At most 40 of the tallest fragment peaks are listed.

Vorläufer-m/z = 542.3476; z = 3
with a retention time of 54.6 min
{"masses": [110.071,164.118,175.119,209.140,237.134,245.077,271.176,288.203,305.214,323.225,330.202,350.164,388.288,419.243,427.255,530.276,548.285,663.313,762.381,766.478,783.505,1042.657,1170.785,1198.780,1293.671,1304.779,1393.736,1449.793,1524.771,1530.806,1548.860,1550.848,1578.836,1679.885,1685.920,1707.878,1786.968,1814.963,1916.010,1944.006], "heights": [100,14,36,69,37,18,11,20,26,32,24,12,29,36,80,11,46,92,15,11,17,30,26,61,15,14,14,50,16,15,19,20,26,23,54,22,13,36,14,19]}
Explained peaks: 305.21 (cleaved tag); 330.20 (y3); 427.26 (y4); 766.48 (b4); 1170.79 (a5); 1198.78 (b5)
Suggested sequence: K(tmtpro)YGLK(tmtpro)PPTL
Certainty: weak
Not ruled out: (tmtpro)-KYGLK(tmtpro)PPTL - very weak
Measured neutral mass: 1624.021 Da

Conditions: Organism(s): Rattus norvegicus. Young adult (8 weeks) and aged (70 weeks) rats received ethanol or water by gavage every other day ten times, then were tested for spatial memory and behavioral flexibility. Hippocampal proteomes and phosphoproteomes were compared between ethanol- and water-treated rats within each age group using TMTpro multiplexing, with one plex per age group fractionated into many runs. The sample: material: hippocampus; time: young adult (8 weeks old at start); tmt mix: ethanol gavage and water gavage rats; fraction: 16. The proteins had been digested by trypsin. The peptides were measured on Q Exactive HF.